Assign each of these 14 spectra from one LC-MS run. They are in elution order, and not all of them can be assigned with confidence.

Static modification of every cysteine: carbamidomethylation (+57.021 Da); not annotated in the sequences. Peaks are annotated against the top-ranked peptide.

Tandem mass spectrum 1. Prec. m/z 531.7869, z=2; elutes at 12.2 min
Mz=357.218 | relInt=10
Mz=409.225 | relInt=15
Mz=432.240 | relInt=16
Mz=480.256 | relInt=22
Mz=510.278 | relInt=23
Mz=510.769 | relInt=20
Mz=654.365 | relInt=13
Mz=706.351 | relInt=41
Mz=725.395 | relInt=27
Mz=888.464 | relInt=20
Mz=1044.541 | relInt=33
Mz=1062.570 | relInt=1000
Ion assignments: y3 at 409.23 | y4 at 480.26 | y6 at 706.35 | b3 at 357.22 | b6 at 654.37 | b7 at 725.40 | b8 at 888.46 | parent at 1062.57
Proposed peptide: TVRPEAAYR
Confidence: 90%
Modifications: none
Chemical formula: C46H75N15O14
Calculated mass: 1061.5618 Da
Share of listed intensity explained: 93%
Organism: Caulobacter vibrioides

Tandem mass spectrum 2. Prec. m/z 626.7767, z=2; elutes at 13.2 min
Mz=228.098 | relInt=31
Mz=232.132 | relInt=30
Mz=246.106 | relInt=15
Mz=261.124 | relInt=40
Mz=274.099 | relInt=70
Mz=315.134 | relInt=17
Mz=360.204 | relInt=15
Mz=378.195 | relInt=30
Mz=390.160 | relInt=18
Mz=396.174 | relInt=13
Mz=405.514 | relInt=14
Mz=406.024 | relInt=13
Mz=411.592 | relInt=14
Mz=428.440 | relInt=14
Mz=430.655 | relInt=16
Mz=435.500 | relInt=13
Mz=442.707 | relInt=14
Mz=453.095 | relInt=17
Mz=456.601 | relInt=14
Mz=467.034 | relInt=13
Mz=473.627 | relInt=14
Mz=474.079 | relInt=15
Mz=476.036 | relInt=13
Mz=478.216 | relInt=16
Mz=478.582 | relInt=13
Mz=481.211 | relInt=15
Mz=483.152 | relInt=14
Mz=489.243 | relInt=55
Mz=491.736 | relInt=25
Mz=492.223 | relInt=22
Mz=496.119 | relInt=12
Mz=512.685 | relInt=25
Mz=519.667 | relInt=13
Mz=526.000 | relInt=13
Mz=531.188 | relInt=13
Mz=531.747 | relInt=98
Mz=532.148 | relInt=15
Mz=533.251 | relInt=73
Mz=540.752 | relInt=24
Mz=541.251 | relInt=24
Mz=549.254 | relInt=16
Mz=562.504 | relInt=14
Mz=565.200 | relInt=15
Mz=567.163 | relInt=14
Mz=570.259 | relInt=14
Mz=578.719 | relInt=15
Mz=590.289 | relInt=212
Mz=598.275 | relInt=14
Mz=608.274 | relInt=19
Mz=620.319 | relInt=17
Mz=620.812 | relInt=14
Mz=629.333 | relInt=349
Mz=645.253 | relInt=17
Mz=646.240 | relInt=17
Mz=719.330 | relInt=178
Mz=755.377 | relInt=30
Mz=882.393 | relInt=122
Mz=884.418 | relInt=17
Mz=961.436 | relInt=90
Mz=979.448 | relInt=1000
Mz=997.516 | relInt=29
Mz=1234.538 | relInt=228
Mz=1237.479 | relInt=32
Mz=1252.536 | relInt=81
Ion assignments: y3 at 360.20 | y4 at 489.24 | y5 at 590.29 | y6 at 719.33 | y7 at 882.39 | y8 at 979.45 | y9++ at 540.75 | b3 at 274.10 | y8-H2O at 961.44 | y9-H2O++ at 531.75 | b6-H2O at 645.25 | a3 at 246.11 | parent at 1252.54 | PY internal at 261.12 | y9++ iso1 at 541.25
Proposed peptide: DGTPYETEQGR
Confidence: 99%
Modifications: none
Chemical formula: C51H77N15O22
Calculated mass: 1251.5368 Da
Share of listed intensity explained: 59%
Organism: Caulobacter vibrioides

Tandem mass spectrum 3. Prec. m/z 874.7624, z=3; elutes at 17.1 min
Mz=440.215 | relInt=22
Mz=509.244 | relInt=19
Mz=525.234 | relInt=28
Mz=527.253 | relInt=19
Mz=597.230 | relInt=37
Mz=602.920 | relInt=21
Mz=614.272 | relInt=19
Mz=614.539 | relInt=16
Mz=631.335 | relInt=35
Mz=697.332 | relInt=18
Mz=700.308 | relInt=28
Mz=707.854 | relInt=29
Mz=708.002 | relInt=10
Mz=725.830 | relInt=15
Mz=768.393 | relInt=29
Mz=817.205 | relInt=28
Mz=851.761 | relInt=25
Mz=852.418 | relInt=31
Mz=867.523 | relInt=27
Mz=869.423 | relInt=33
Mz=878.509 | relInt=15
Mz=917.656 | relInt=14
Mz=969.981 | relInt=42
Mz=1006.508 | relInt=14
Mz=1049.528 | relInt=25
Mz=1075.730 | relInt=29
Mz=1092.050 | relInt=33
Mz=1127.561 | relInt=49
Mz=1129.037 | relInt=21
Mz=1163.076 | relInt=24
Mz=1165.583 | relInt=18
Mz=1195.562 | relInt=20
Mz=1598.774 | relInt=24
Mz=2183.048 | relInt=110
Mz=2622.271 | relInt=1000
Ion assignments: y22 at 2183.05 | y22++ at 1092.05 | y23++ at 1127.56 | y24++ at 1163.08 | b5 at 440.22 | b6 at 527.25 | b7 at 614.27 | b14 at 1195.56 | b6-H2O at 509.24 | parent at 2622.27
Proposed peptide: APEAASSAPAAEAAPASDDGEEVKKPR
Confidence: 60%

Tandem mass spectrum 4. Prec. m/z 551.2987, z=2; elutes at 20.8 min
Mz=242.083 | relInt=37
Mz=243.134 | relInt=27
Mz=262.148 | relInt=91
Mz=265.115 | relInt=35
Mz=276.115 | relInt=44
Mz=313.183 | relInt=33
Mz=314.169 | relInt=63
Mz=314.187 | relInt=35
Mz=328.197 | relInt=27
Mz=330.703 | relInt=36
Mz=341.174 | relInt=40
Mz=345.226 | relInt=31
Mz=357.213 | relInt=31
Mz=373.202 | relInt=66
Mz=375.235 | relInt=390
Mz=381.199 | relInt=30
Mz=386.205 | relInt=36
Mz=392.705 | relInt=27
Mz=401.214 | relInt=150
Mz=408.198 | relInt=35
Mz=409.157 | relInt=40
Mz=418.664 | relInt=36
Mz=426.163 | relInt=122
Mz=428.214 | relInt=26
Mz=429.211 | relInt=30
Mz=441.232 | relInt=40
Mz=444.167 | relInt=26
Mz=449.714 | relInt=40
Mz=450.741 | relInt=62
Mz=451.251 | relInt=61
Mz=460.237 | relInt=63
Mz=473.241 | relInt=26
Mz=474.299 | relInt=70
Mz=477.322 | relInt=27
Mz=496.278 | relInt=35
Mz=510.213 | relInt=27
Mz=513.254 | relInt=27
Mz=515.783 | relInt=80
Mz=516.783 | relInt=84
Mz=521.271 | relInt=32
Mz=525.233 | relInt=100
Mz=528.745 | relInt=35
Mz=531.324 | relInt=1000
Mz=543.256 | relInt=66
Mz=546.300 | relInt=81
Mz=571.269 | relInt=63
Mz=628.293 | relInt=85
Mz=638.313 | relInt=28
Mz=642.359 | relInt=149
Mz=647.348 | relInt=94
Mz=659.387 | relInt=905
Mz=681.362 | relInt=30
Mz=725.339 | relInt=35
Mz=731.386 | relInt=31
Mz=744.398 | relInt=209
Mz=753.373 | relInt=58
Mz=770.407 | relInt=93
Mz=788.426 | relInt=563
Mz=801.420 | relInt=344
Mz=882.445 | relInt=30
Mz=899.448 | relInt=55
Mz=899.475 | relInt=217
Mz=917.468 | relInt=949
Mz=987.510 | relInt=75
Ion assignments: y2 at 262.15 | y3 at 375.24 | y4 at 474.30 | y5 at 531.32 | y6 at 659.39 | y7 at 788.43 | y8 at 917.47 | y9++ at 515.78 | b3 at 314.17 | b5 at 571.27 | b6 at 628.29 | y6-NH3 at 642.36 | y7-H2O at 770.41 | y7-NH3++ at 386.21 | y8-H2O at 899.45 | LE internal at 243.13
Proposed peptide: ALEEQGVISR
Confidence: 99%
Modifications: none
Chemical formula: C46H80N14O17
Calculated mass: 1100.5826 Da
Share of listed intensity explained: 61%
Organism: Caulobacter vibrioides
Looks chimeric with: ISVGPTGGSAVR (2+, m/z 550.81): y3 at 345.23 | b4 at 357.21 | y6 at 546.30 | y7 at 647.35 | y8 at 744.40 | y9 at 801.42

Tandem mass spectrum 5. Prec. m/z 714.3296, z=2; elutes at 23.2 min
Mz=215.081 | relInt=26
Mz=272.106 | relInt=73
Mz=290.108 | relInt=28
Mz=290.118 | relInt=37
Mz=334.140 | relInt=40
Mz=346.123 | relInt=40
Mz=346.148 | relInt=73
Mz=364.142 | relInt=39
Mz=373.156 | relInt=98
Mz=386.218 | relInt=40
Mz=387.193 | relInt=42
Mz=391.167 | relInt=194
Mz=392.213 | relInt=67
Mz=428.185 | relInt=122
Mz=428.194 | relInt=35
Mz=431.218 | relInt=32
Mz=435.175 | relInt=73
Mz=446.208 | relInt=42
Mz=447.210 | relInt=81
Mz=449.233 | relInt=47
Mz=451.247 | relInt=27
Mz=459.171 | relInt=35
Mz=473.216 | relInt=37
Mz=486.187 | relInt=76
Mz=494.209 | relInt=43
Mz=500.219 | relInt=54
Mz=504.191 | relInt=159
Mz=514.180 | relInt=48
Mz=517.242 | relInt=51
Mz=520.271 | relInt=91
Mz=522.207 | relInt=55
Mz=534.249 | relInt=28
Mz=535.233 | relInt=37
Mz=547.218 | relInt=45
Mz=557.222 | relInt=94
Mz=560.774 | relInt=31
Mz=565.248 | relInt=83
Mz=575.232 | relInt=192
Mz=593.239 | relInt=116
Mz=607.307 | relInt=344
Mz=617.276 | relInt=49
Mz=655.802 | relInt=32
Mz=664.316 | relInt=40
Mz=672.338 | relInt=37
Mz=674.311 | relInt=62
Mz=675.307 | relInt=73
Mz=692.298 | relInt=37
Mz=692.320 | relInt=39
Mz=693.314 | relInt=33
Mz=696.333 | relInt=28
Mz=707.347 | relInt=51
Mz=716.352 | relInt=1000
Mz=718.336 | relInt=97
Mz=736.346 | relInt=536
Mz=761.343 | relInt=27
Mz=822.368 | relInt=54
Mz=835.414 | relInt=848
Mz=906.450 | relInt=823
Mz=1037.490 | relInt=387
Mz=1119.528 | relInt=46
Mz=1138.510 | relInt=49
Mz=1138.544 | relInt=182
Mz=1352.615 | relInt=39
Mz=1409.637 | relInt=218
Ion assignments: y4 at 392.21 | y5 at 449.23 | y6 at 520.27 | y7 at 607.31 | y8 at 736.35 | y9 at 835.41 | y10 at 906.45 | y11 at 1037.49 | y12 at 1138.54 | b3 at 290.12 | b4 at 391.17 | b5 at 522.21 | b6 at 593.24 | b7 at 692.32 | y5-H2O at 431.22 | y8-H2O at 718.34 | y12-H2O++ at 560.77 | y14-H2O at 1352.62 | b3-H2O at 272.11 | b4-H2O at 373.16 | b5-H2O at 504.19 | b6-H2O at 575.23 | b7-H2O at 674.31 | a5 at 494.21 | a6 at 565.25 | a7 at 664.32 | TMT internal at 334.14 | MTMA internal at 435.18
Proposed peptide: GTMTMAVESAGTSGK
Confidence: 99%
Modifications: none
Chemical formula: C56H98N16O23S2
Calculated mass: 1426.6432 Da
Share of listed intensity explained: 63%
Organism: Caulobacter vibrioides

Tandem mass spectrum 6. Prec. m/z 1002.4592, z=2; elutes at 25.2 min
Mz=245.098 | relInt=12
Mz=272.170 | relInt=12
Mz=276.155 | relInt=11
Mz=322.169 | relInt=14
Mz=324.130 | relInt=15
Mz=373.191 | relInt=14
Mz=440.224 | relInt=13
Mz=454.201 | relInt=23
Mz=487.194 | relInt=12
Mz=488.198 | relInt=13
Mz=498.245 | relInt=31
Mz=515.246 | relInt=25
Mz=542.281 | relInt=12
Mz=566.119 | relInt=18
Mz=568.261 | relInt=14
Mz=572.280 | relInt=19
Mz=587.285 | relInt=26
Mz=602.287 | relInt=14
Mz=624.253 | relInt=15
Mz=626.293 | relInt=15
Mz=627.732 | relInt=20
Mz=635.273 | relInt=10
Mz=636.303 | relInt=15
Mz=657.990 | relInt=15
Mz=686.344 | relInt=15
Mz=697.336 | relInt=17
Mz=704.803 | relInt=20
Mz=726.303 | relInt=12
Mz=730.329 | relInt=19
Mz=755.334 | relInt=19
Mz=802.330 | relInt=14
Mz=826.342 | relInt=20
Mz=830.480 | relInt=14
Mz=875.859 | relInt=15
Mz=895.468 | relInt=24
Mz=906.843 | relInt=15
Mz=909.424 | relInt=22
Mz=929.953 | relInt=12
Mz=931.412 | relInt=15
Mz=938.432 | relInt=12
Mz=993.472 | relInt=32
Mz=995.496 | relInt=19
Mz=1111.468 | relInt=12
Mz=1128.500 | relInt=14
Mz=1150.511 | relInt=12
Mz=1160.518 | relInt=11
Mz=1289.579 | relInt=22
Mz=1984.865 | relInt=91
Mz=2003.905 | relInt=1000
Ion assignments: y16++ at 909.42 | b3 at 324.13 | b4 at 487.19 | b5 at 624.25 | b7 at 826.34 | parent at 2003.91
Proposed peptide: DAHYHTTGPEIFDQTSGK
Confidence: 90%
Modifications: none
Chemical formula: C87H126N24O31
Calculated mass: 2002.9021 Da
Share of listed intensity explained: 58%
Organism: Caulobacter vibrioides

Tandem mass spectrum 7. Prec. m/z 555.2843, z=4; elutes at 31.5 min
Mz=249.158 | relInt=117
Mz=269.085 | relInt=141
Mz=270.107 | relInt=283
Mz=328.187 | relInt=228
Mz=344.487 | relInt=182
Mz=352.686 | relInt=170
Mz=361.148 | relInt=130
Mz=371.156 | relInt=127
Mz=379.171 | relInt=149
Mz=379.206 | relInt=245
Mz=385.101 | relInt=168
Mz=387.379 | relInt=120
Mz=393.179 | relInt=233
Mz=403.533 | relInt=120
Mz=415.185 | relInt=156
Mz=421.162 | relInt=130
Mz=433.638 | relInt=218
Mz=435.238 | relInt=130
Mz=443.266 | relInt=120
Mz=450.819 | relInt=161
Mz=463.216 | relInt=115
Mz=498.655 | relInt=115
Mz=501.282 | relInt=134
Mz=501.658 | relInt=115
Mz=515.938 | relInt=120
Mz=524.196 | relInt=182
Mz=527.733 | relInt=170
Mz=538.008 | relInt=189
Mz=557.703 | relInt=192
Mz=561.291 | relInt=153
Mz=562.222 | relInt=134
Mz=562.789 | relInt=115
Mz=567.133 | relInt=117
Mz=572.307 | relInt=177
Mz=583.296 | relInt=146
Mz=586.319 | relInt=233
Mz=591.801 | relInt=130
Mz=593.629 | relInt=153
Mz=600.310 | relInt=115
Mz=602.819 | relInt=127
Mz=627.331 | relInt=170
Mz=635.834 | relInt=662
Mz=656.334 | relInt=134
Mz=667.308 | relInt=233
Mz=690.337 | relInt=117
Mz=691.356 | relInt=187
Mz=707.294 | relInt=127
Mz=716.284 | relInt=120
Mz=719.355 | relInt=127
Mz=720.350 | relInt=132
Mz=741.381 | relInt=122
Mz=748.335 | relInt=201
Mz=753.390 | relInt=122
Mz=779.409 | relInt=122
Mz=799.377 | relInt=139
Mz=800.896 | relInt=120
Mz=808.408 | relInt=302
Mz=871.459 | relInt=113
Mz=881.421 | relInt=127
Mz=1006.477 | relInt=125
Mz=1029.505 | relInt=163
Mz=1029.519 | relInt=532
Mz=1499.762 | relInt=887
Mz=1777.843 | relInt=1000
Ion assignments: y3 at 379.21 | y9 at 1029.52 | y11++ at 600.31 | y12++ at 635.83 | y14 at 1499.76 | y16 at 1777.84 | b3 at 328.19 | b6 at 719.36 | y10-H2O++ at 562.79 | y11-NH3++ at 591.80 | y12-NH3++ at 627.33 | y13-NH3++ at 691.36 | y14-H2O++ at 741.38 | y15-NH3++ at 799.38 | b5-H2O at 586.32
Proposed peptide: VLDIYDTQAGLGDKNHVMTK
Confidence: 90%
Modifications: none
Chemical formula: C96H156N26O32S
Calculated mass: 2217.1100 Da
Share of listed intensity explained: 40%
Organism: Caulobacter vibrioides

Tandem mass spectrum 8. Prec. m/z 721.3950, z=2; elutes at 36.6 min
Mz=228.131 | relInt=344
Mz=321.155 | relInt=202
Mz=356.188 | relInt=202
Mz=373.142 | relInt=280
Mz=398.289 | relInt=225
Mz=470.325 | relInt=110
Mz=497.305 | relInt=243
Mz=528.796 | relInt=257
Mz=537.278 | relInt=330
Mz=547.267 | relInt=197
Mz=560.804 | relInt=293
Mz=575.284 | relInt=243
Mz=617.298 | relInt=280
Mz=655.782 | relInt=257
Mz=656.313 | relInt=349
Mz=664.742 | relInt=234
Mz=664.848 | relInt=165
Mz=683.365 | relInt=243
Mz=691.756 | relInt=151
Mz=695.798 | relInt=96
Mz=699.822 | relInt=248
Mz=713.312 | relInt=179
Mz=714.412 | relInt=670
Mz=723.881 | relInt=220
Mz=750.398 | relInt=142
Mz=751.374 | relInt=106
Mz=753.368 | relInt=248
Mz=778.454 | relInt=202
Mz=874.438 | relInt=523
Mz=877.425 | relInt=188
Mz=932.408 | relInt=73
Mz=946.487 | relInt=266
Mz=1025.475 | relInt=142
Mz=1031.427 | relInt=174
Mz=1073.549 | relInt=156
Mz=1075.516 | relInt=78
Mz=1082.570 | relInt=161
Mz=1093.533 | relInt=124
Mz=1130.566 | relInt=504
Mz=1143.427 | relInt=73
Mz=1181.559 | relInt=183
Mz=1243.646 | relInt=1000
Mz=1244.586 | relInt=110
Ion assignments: y6 at 714.41 | y7 at 874.44 | y10 at 1073.55 | y10++ at 537.28 | y11 at 1130.57 | y12 at 1243.65 | b6 at 497.31
Proposed peptide: VVIGGAACPESIIR
Confidence: 90%
Modifications: only the fixed ones
Chemical formula: C62H108N18O19S
Calculated mass: 1440.7759 Da
Share of listed intensity explained: 33%
Organism: Caulobacter vibrioides

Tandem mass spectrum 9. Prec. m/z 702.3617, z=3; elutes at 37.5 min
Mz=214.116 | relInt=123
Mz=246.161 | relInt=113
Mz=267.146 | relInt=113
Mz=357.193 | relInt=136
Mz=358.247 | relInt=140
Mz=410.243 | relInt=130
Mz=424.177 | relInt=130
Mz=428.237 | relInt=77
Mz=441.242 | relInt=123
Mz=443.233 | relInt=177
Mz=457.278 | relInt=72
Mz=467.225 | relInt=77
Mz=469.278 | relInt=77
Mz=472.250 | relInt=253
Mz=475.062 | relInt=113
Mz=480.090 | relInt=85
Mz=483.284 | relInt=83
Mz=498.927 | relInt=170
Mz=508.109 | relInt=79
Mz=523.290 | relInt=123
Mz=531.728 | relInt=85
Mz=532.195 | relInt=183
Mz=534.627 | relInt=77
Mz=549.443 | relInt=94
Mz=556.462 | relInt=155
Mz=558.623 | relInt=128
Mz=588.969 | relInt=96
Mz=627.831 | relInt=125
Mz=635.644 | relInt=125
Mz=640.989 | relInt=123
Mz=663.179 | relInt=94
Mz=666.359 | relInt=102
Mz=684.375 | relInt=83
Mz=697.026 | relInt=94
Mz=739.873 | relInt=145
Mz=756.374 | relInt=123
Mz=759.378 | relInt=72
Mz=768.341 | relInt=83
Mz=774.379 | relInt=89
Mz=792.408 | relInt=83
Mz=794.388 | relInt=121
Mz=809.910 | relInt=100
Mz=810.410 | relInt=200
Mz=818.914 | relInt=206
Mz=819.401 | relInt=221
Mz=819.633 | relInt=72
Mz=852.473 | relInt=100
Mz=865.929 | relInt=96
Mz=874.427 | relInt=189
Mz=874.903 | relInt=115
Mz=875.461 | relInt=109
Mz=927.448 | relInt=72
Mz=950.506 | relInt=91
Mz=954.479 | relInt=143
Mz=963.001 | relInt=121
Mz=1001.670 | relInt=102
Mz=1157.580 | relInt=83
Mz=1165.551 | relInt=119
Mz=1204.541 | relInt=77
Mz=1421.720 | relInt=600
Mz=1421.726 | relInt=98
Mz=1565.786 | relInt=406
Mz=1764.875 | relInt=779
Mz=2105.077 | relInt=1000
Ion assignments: y2 at 246.16 | y4 at 472.25 | y6 at 756.37 | y13 at 1421.72 | y14++ at 739.87 | y15 at 1565.79 | y16++ at 818.91 | y17 at 1764.88 | b5 at 469.28 | b8 at 684.38 | b10 at 852.47 | y3-H2O at 357.19 | y15-H2O++ at 774.38 | y16-H2O++ at 809.91 | y16-NH3++ at 810.41 | y17-NH3++ at 874.43 | b6-NH3 at 523.29 | b8-H2O at 666.36 | parent at 2105.08
Proposed peptide: ALGVQASGPAPADTLFHPEAR
Confidence: 90%
Modifications: none
Chemical formula: C93H145N27O29
Calculated mass: 2104.0702 Da
Share of listed intensity explained: 49%
Organism: Caulobacter vibrioides

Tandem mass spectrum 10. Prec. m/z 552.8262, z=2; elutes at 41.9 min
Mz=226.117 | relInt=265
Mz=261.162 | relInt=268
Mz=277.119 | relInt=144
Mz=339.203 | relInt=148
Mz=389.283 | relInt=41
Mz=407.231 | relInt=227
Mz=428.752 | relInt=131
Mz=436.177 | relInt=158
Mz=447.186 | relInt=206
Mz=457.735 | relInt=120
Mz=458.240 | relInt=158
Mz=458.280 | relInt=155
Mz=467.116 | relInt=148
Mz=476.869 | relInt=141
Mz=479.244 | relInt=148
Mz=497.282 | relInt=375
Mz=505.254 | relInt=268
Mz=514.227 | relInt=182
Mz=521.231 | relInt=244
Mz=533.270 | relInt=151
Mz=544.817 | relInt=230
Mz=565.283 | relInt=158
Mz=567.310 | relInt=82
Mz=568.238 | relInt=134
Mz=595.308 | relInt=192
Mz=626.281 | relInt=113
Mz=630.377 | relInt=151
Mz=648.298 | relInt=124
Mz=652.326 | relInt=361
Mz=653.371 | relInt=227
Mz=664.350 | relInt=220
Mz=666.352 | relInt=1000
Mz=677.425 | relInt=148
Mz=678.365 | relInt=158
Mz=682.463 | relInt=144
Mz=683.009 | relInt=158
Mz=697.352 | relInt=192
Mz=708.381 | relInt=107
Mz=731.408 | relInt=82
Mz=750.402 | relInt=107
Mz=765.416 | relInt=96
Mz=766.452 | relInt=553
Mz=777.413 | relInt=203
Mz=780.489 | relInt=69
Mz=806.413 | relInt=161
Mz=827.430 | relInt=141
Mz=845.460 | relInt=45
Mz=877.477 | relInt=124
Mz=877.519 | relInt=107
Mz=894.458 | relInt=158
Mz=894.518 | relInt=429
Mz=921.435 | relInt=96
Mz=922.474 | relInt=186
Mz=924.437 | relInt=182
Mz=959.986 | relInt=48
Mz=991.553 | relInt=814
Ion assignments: y3 at 407.23 | y5 at 653.37 | y6 at 766.45 | y7 at 894.52 | y8 at 991.55 | b3 at 339.20 | y7-NH3 at 877.48
Proposed peptide: IPQIFVPYK
Confidence: 99%
Modifications: none
Chemical formula: C56H85N11O12
Calculated mass: 1103.6379 Da
Share of listed intensity explained: 23%
Organism: Caulobacter vibrioides

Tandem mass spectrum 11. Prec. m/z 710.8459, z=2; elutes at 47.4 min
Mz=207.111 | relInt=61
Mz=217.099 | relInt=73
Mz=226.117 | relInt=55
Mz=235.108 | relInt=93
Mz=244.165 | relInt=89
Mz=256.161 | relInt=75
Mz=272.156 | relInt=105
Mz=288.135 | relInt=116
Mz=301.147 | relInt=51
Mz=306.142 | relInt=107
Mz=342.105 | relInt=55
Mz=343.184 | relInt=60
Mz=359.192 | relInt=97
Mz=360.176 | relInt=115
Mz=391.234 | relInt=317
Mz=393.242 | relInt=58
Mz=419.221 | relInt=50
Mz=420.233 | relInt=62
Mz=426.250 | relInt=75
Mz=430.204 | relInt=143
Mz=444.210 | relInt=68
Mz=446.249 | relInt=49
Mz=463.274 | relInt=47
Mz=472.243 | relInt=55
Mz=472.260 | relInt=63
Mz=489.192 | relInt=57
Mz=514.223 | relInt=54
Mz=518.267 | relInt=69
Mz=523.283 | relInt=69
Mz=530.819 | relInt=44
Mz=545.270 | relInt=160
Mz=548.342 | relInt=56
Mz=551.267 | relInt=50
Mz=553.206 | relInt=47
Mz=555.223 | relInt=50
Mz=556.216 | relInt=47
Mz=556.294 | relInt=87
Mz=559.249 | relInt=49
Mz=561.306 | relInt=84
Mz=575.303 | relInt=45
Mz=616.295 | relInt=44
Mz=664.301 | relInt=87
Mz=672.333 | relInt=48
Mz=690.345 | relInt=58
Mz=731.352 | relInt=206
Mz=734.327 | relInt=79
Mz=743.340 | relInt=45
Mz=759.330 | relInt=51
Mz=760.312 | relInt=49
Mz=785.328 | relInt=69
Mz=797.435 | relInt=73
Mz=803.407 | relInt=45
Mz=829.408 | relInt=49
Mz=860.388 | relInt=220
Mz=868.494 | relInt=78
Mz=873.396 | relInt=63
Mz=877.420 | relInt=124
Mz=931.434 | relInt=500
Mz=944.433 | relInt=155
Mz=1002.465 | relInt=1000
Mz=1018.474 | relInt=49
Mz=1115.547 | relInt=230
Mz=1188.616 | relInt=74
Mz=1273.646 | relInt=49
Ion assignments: y2 at 244.17 | y3 at 359.19 | y4 at 545.27 | y5 at 731.35 | y6 at 860.39 | y7 at 931.43 | y8 at 1002.47 | y9 at 1115.55 | b2 at 235.11 | b3 at 306.14 | b4 at 419.22 | b6 at 561.31 | b7 at 690.35 | b2-H2O at 217.10 | b3-H2O at 288.14 | b5-H2O at 472.26 | b7-H2O at 672.33 | a2 at 207.11 | a4 at 391.23
Proposed peptide: FSAIAAEWWDPK
Confidence: 99%
Modifications: none
Chemical formula: C69H93N15O18
Calculated mass: 1419.6823 Da
Share of listed intensity explained: 55%
Organism: Caulobacter vibrioides

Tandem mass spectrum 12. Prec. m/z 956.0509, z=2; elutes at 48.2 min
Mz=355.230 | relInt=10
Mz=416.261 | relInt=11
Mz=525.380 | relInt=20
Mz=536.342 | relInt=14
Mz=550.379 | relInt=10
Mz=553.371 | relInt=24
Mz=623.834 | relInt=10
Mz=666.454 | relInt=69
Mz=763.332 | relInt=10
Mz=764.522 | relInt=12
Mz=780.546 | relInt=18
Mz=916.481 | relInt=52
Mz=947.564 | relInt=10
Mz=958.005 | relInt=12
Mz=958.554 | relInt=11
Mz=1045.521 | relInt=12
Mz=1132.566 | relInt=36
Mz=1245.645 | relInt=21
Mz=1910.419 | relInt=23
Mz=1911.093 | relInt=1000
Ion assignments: y4 at 416.26 | y9 at 916.48 | y10 at 1045.52 | y11 at 1132.57 | y12 at 1245.65 | b5 at 553.37 | b6 at 666.45 | b5-NH3 at 536.34 | parent at 1911.09
Proposed peptide: LVVLQLLSEGADKEAVAR
Confidence: 90%
Modifications: none
Chemical formula: C84H147N23O27
Calculated mass: 1910.0837 Da
Share of listed intensity explained: 89%
Organism: Caulobacter vibrioides

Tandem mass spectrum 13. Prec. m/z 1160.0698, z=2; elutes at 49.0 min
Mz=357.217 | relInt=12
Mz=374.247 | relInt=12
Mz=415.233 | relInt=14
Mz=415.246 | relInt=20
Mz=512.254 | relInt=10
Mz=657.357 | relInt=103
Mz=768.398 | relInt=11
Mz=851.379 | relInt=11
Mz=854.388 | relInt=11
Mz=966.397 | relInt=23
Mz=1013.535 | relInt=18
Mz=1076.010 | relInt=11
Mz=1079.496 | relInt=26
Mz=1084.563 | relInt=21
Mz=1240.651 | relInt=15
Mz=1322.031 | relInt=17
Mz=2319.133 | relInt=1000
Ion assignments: y4 at 374.25 | y7 at 657.36 | y10 at 1013.54 | y11 at 1084.56 | y13 at 1240.65 | y20++ at 1076.01 | b4 at 415.23 | b7 at 851.38 | b8 at 966.40 | b9 at 1079.50 | y4-NH3 at 357.22 | y8-NH3 at 768.40 | parent at 2319.13
Proposed peptide: APFVCEFDIGVAEVQPGEGAVK
Confidence: 90%
Modifications: only the fixed ones
Chemical formula: C104H159N25O33S
Calculated mass: 2318.1253 Da
Share of listed intensity explained: 96%
Organism: Caulobacter vibrioides

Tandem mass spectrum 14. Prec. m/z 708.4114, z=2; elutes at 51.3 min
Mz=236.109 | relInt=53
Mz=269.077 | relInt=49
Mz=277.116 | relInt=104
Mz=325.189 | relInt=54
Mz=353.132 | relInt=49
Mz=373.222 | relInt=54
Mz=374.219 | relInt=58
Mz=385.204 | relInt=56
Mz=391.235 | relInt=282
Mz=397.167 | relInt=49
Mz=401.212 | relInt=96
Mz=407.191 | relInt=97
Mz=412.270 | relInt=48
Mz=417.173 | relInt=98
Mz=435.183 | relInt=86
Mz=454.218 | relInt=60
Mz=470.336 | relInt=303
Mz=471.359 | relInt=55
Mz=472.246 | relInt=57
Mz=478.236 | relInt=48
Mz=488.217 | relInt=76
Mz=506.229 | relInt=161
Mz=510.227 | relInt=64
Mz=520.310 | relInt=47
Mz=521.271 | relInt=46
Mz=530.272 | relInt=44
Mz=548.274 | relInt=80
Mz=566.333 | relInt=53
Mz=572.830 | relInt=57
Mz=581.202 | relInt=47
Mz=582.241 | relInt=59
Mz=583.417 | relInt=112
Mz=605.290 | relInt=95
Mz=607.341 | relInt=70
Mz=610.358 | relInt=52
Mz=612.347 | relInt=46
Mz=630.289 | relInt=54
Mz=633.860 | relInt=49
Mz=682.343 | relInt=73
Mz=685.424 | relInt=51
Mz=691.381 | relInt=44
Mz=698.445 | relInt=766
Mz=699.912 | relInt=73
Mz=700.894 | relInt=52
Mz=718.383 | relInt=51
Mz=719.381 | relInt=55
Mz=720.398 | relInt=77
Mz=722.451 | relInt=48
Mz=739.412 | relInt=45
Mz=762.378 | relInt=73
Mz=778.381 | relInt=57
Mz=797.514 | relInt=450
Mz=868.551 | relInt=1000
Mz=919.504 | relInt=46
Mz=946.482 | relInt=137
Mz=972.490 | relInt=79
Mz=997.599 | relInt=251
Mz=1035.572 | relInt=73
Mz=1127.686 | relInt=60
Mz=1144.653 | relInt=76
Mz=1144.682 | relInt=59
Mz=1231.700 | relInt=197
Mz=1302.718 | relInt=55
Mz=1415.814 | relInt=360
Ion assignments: y4 at 470.34 | y5 at 583.42 | y6 at 698.45 | y7 at 797.51 | y8 at 868.55 | y9 at 997.60 | y10 at 1144.65 | y10++ at 572.83 | y11 at 1231.70 | y12 at 1302.72 | b5 at 548.27 | b7 at 718.38 | b9 at 946.48 | y11-H2O++ at 607.34 | b4-H2O at 401.21 | parent at 1415.81 | FE internal at 277.12
Proposed peptide: IASFEAVDLPLIK
Confidence: 99%
Modifications: none
Chemical formula: C67H110N14O19
Calculated mass: 1414.8072 Da
Share of listed intensity explained: 57%
Organism: Caulobacter vibrioides

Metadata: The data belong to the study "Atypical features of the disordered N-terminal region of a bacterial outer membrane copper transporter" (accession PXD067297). The analysed material came from Caulobacter vibrioides NA1000. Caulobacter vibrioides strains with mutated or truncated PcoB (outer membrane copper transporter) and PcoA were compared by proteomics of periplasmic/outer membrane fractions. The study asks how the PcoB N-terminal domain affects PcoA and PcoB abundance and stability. Sample details: strain: NA1000; medium: PYE. Protease for the digest: trypsin. The instrument used was timsTOF Pro.